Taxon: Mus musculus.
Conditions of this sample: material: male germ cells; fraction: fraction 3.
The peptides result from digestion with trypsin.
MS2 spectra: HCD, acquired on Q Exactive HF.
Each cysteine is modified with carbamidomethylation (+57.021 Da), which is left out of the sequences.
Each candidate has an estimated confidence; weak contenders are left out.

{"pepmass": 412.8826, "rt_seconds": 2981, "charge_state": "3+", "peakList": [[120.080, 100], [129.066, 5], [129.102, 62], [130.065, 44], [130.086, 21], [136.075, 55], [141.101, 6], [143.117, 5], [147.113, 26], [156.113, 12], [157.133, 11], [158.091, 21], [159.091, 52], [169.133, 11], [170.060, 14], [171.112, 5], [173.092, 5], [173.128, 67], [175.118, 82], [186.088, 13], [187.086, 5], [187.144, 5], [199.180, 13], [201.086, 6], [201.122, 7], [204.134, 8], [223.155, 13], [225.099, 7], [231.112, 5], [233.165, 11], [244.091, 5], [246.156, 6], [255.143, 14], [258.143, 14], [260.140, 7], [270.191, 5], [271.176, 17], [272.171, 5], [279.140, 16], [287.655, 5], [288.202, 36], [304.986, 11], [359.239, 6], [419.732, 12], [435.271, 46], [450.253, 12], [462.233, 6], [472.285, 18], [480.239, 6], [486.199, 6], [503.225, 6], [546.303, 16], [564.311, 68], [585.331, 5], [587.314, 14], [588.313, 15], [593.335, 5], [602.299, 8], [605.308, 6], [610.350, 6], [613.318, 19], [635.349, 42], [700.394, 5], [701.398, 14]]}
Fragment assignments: F immonium at 120.080, y1-NH3 at 158.091, y1 at 175.118, b3-H2O++ at 186.088, b2 at 260.140, y2-H2O at 270.191, y2-NH3 at 271.176, y2 at 288.202, y3 at 435.271, b4-NH3 at 486.199, b4 at 503.225, y4-H2O at 546.303, y4 at 564.311, b5 at 602.299, y5 at 635.349
Sequences that fit: {"MKENVAEFLR": "98%"}
Modified residues: none | Molecular formula: C54H89N15O16S | Precursor error: -5.9 ppm | Matched intensity: 40% | Bond coverage: 7 of 9 | Protein match: Centromere protein N (Cenpn, Q9CZW2) | Taxon: Mus musculus | Neutral mass: 1235.626 Da | Order taken from the database: M1-K2, E3-N4